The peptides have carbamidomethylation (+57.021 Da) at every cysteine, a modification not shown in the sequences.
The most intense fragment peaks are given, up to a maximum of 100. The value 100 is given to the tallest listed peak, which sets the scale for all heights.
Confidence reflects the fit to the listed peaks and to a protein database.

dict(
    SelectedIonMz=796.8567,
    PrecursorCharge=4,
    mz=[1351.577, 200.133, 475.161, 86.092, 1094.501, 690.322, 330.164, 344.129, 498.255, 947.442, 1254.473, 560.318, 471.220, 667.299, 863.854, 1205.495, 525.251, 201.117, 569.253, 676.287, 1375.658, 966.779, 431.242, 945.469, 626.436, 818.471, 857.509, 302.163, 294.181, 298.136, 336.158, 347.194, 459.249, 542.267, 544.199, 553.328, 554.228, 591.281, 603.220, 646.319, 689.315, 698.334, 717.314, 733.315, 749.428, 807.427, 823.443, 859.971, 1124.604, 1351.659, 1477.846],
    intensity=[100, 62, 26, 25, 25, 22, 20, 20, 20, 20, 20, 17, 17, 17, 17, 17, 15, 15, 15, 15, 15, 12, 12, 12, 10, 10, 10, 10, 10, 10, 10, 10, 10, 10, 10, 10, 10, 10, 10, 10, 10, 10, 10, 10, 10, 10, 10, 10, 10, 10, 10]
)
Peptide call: NLPDMMQLWSEIFNNPCFEEEEHFK
Confidence in the match: highly likely, 90%
Mods: only the fixed ones; Theoretical neutral mass: 3183.3776 Da; Cleavages seen: 6 of 24; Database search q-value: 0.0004; Protein match: Presequence protease, mitochondrial (PITRM1, Q5JRX3); Neutral mass: 3183.398 Da
Ions assigned:
- y10, 1351.577
- int(PDM), 344.129
- y13++, 863.854
- y10++, 676.287
- y3, 431.242
- y2, 294.181
- y5-H2O++, 336.158
- y4-H2O, 542.267
- b5-NH3, 554.228
- y5, 689.315
- y11++, 733.315

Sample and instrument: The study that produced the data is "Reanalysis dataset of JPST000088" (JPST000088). Biological source: Homo sapiens. Proteolysis was carried out with trypsin. Note that the instrument was TripleTOF 5600.